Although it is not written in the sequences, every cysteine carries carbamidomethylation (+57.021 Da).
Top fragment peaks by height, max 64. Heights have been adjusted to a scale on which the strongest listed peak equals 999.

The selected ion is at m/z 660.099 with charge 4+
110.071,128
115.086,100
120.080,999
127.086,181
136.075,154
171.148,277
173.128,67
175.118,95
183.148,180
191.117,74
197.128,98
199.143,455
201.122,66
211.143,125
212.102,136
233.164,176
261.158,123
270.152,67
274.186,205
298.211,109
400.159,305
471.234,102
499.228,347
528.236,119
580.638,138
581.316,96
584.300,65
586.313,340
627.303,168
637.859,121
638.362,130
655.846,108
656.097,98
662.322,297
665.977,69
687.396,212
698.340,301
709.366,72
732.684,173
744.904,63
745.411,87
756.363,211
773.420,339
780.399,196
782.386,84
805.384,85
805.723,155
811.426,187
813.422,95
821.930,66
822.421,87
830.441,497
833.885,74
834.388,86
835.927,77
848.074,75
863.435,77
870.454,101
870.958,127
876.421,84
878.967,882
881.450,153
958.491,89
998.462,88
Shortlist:
- FDHVPLATPNGDVLIRDLNFEVR (99%)
PTMs: none
Chemical formula: C119H185N33O35
Explained intensity: 58%
Backbone bonds with an ion: 13 of 22
From protein: ATP-binding cassette sub-family D member 3 (ABCD3, P28288)
Species: Homo sapiens
Precursor neutral mass: 2636.367 Da
Order not fixed by the main ion series: F1-H3, P5-L6, I15-E21
Labelled peaks: Imm-H = 110.071; Imm-F = 120.080; y1 = 175.118; int. PL-CO = 183.148; int. VP = 197.128; int. PL = 211.143; int. PN = 212.102; y2 = 274.186; b3 = 400.159; a4 = 471.234; b4 = 499.228; y9²⁺ = 581.316; y15³⁺ = 586.313; y10²⁺ = 637.859; y10²⁺ M+1 = 638.362; parent-NH3⁴⁺ = 655.846; parent-NH3⁴⁺ M+1 = 656.097; y11²⁺ = 687.396; b6 = 709.366; y12²⁺ = 744.904; y12²⁺ M+1 = 745.411; y13²⁺ = 773.420; b7 = 780.399; y14-NH3²⁺ = 821.930; y14²⁺ = 830.441; b8-H2O = 863.435; y15-NH3²⁺ = 870.454; y15-NH3²⁺ M+1 = 870.958; y15²⁺ = 878.967; b8 = 881.450

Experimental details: The analysed material came from Homo sapiens. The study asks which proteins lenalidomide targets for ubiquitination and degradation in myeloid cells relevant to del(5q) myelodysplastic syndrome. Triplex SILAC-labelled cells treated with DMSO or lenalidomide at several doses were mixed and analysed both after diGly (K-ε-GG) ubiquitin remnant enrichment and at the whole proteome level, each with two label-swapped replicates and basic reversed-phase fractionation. The sample was digested using trypsin. Fragmentation | HCD.